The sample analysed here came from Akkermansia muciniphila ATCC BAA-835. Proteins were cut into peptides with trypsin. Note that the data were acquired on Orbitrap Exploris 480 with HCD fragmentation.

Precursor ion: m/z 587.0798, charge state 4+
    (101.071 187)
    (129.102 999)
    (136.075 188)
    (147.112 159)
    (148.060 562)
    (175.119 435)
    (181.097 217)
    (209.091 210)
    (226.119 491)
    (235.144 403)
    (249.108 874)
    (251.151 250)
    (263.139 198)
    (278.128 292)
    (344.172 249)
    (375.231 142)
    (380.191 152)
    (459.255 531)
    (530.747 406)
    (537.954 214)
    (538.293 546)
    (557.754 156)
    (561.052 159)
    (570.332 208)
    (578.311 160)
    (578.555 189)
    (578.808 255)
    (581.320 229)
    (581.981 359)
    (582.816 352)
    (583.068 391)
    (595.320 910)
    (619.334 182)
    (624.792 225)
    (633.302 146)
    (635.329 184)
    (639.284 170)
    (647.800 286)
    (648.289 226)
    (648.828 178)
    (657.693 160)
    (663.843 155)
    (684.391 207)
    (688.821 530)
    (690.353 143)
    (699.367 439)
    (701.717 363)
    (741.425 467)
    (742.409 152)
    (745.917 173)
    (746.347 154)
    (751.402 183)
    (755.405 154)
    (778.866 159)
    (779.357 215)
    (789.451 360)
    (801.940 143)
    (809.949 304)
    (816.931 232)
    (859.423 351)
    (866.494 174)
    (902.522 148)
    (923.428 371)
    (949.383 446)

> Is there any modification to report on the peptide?
The answer is no.

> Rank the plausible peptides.
1. NKDQQIQLGRDIVNKGYTVR	90%

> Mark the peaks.
175.119 -> y1 | 375.231 -> y3 | 538.293 -> y4 | 595.320 -> y5 | 582.816 -> y10++ | 745.917 -> y13++ | 809.949 -> y14++ | 866.494 -> y15++ | 701.717 -> y18+++ | 648.828 -> b11++ | 657.693 -> b17+++ | 226.119 -> b2-NH3 | 101.071 -> Imm-Q | 136.075 -> Imm-Y

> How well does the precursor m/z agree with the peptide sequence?
The mass error is +12.3 ppm, as the calculated m/z is 587.0726.

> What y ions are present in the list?
y1, y3, y4, y5, y10, y13, y14, y15 and y18.

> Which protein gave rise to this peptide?
ParB-like partition protein (Amuc_0133, B2ULT3), residues 197 to 216.

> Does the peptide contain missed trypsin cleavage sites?
No cut occurred after K2, R10 and K15, so the count is 3.